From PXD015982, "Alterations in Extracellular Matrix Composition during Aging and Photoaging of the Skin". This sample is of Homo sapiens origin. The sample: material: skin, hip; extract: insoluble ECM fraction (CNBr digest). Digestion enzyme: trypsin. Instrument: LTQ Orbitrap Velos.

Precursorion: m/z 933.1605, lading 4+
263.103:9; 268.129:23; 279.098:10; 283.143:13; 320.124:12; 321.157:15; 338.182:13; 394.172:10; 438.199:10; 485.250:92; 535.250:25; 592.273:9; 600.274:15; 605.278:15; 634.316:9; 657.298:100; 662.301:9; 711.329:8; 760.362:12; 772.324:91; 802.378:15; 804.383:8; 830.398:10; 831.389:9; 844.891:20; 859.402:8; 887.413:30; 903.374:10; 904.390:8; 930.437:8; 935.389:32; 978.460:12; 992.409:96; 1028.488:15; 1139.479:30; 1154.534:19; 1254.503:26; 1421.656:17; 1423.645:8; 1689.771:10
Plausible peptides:
- GPQGHQGPAGPP[+15.9949]GPP[+15.9949]GPP[+15.9949]GPP[+15.9949]GVSGGGYDFGYDGDFYR	0.35
Ion assignments:
internal DF 263.103
internal GPP[+15.9949] 268.129
internal YD 279.098
b3 283.143
internal DFG 320.124
y2-NH3 321.157
y2 338.182
internal P[+15.9949]GPP[+15.9949]G 438.199
y3 485.250
internal PP[+15.9949]GPP[+15.9949]G 535.250
y4 600.274
b6 605.278
y5 657.298
b7 662.301
b16 2+ 711.329
y6 772.324
b19 2+ 844.891
b10 887.413
y7 935.389
b22 2+ 978.460
y8 992.409
y9 1139.479
b13 1154.534
y10 1254.503
b16 1421.656